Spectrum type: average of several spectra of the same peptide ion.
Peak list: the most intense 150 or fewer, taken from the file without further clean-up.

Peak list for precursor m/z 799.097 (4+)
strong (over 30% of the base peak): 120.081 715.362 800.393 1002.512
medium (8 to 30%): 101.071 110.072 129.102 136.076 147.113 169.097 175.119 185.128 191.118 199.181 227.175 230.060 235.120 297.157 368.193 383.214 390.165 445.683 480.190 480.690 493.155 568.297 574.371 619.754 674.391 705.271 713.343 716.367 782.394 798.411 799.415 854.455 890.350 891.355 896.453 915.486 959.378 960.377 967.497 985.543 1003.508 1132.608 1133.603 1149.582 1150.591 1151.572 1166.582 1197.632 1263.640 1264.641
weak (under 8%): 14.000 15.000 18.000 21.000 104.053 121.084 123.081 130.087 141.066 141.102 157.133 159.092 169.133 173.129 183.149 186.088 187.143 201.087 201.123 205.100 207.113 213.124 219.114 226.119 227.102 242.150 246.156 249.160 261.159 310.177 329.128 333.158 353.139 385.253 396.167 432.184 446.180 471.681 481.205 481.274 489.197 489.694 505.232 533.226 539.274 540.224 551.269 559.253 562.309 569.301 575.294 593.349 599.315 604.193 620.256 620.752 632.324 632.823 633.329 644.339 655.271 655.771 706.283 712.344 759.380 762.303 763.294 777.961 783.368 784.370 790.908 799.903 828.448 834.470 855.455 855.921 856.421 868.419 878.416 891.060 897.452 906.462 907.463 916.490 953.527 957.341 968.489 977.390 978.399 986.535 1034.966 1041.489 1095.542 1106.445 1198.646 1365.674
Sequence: Q[Gln->pyro-Glu]FHHGDGQSFN[Deamidated]AEDFDDIFSSIFGQHAR
ID confidence: 99%
Modifications: cyclisation to pyroglutamate on Q1 and deamidation on N11
Formula: C142H189N39O47
Theoretical neutral mass: 3192.3598 Da
Explained intensity: 47%
Protein match: Curved DNA-binding protein (cbpA, P36659)
Protein's organism: Escherichia coli
Stretches of unproven order: Q1-H3, G5-D6, F10-I18, G24-Q25
Peaks accounted for: immonium Q at 101.071, immonium H at 110.072, immonium F at 120.081, immonium F iso1 at 121.084, int SI-CO at 173.129, y1 at 175.119, int GQ at 186.088, int AE at 201.087, int SI at 201.123, int FG at 205.100, y2 at 246.156, int IF at 261.159, int FGQ at 333.158, b6++ at 353.139, y3 at 383.214, b3 at 396.167, b8++ at 445.683, b8++ iso1 at 446.180, b9-H2O++ at 480.190, b9-H2O++ iso1 at 480.690, b9++ at 489.197, b9++ iso1 at 489.694, int DFDD at 493.155, a4 at 505.232, b4 at 533.226, y5-NH3 at 551.269, y5 at 568.297, y5 iso1 at 569.301, y10++ at 575.294, b6 at 705.271, b6 iso1 at 706.283, y6 at 715.362, y6 iso1 at 716.367, b7 at 762.303, b7 iso1 at 763.294, y7 at 828.448, b8 at 890.350, b8 iso1 at 891.355, y8 at 915.486, y8 iso1 at 916.490, b9-H2O at 959.378, b9-H2O iso1 at 960.377, b9 at 977.390, b9 iso1 at 978.399, y9 at 1002.512, y9 iso1 at 1003.508, b10-H2O at 1106.445, y10 at 1149.582, y10 iso1 at 1150.591

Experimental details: Taxonomy: Escherichia coli. Fragmentation type: HCD.